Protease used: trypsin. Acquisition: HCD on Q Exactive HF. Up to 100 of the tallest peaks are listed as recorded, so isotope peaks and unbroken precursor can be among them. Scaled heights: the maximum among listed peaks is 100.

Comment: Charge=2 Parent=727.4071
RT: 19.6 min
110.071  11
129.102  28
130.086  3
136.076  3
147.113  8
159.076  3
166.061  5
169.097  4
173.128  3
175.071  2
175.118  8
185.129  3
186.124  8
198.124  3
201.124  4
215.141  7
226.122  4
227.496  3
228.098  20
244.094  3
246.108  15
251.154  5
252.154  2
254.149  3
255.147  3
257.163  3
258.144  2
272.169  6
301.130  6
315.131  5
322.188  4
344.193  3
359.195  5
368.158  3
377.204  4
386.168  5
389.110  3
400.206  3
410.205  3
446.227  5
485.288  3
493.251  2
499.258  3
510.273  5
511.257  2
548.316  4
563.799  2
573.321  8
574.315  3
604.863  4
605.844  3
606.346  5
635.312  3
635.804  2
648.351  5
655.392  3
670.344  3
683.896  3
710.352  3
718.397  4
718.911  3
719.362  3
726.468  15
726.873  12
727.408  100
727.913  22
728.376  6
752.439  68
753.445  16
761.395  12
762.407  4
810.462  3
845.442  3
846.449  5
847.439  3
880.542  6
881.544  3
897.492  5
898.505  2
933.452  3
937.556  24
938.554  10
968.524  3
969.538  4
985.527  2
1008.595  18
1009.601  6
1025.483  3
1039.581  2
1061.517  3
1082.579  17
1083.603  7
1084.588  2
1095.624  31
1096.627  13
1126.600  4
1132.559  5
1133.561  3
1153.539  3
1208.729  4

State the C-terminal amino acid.
The residue is arginine (R).

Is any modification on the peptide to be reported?
No modification to report.

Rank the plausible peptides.
SSALSAGKPAVNVPR
P(correct): 99%
Could also be: n/a

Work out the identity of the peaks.
175.12: y1
272.17: y2
485.29: y4
655.39: y6
752.44: y7
880.54: y8
937.56: y9
1008.60: y10
1095.62: y11
548.32: y11++
1208.73: y12
604.86: y12++
683.90: y14++
175.07: b2
246.11: b3
359.20: b4
446.23: b5
969.54: b11
255.15: y2-NH3
228.10: b3-H2O
499.26: b6-H2O
718.40: p-H2O++
718.91: p-NH3++
727.41: p++
159.08: internal-SA
169.10: internal-PA
173.13: internal-LS-CO
185.13: internal-AL
186.12: internal-GK
201.12: internal-LS
257.16: internal-AGK
344.19: internal-SAGK
727.91: p++ 13C
753.45: y7 13C
881.54: y8 13C
938.55: y9 13C
1009.60: y10 13C
1096.63: y11 13C

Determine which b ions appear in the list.
b2, b3, b4, b5 and b11.

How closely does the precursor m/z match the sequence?
The mass error is -3.6 ppm, as the calculated m/z is 727.4097.

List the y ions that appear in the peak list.
y1, y2, y4, y6, y7, y8, y9, y10, y11, y12 and y14.

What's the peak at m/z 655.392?
m/z 655.392, ion y6, the last 6 residues (AVNVPR), charge 1+.